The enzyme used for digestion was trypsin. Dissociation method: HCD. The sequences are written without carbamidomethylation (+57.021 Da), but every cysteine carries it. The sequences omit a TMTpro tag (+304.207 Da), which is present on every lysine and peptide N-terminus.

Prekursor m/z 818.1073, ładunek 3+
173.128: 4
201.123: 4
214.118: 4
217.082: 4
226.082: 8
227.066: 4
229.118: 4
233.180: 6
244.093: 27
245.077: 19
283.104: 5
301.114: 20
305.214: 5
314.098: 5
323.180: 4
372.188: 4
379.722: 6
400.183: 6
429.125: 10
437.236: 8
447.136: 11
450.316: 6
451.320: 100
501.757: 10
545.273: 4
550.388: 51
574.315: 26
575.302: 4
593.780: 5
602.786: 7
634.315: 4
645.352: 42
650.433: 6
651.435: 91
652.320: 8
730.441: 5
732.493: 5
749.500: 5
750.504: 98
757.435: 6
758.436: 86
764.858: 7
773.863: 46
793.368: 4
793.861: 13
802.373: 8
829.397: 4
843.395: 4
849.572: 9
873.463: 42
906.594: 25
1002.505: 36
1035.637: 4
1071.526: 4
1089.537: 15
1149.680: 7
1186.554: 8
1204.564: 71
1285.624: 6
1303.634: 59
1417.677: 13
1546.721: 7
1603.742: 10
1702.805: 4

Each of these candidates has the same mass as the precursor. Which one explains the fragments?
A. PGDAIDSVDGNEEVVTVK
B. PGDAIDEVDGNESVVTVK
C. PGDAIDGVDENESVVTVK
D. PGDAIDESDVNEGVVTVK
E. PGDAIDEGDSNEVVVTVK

D, sequence PGDAIDESDVNEGVVTVK.

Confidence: almost certain
Fragment ions: 451.320 -> y(1)+, 550.388 -> y(2)+, 651.435 -> y(3)+, 750.504 -> y(4)+, 849.572 -> y(5)+, 906.594 -> y(6)+, 1035.637 -> y(7)+, 1149.680 -> y(8)+, 574.315 -> b(3)+, 645.352 -> b(4)+, 758.436 -> b(5)+, 873.463 -> b(6)+, 1002.505 -> b(7)+, 1089.537 -> b(8)+, 1204.564 -> b(9)+, 1303.634 -> b(10)+, 1417.677 -> b(11)+, 1546.721 -> b(12)+, 1603.742 -> b(13)+, 1702.805 -> b(14)+, 732.493 -> y(4)-H2O+, 1071.526 -> b(8)-H2O+, 1186.554 -> b(9)-H2O+, 1285.624 -> b(10)-H2O+, 730.441 -> a(5)+, 173.128 -> internal VT-CO, 201.123 -> internal VT, 214.118 -> internal VN, 217.082 -> internal ES, 226.082 -> internal NE-H2O, 227.066 -> internal DE-H2O, 229.118 -> internal ID, 244.093 -> internal NE, 245.077 -> internal DE, 283.104 -> internal NEG-H2O, 301.114 -> internal NEG, 400.183 -> internal VNEG, 447.136 -> internal DESD, 305.214 -> tag ion